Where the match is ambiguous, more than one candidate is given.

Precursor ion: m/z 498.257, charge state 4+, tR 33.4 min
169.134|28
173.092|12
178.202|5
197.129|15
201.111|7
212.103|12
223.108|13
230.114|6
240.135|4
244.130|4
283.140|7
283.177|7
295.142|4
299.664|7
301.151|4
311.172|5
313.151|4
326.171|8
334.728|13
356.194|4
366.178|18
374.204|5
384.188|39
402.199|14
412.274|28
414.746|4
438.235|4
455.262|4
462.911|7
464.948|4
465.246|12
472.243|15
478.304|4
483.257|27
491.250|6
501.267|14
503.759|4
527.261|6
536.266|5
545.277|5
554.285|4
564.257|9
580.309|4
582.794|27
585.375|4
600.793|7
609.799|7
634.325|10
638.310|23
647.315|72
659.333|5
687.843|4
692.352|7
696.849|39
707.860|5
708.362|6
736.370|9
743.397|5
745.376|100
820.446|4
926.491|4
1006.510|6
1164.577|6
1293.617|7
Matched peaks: internal-VP-CO 169.134, b2 173.092, internal-VP 197.129, internal-AGT-H2O 212.103, y2 223.108, internal-AGT 230.114, b3 244.130, b4-H2O 283.140, internal-FF 295.142, b4 301.151, internal-PVE 326.171, a5 374.204, b5-H2O 384.188, b5 402.199, b6-H2O 483.257, b6 501.267, y9++ 503.759, y10-H2O++ 545.277, y10++ 554.285, y5 564.257, b7-H2O 580.309, y11++ 582.794, y12-H2O++ 638.310, y12++ 647.315, y13-H2O++ 687.843, y6 692.352, y13++ 696.849, y14-H2O++ 736.370, y14++ 745.376, y7 820.446, y9 1006.510, y11 1164.577, y12 1293.617
Proposed sequence: TAAGTVPVEGTGEKKHGFFG
Confidence in the match: 0.99
PTMs: none | Molecular formula: C89H136N24O28 | Calculated monoisotopic mass: 1988.9956 Da | Source protein: Dehydrin (LOC112290692, A0A7I4AP25) | Position in protein: 130-149 | Observed mass: 1988.999 Da

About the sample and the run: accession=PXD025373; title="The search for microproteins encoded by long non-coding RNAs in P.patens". The origin of the sample is Physcomitrium patens. The peptides were analyzed without enzymatic digestion. The peptide ions were fragmented by HCD; the mass spectrometer was Q Exactive HF.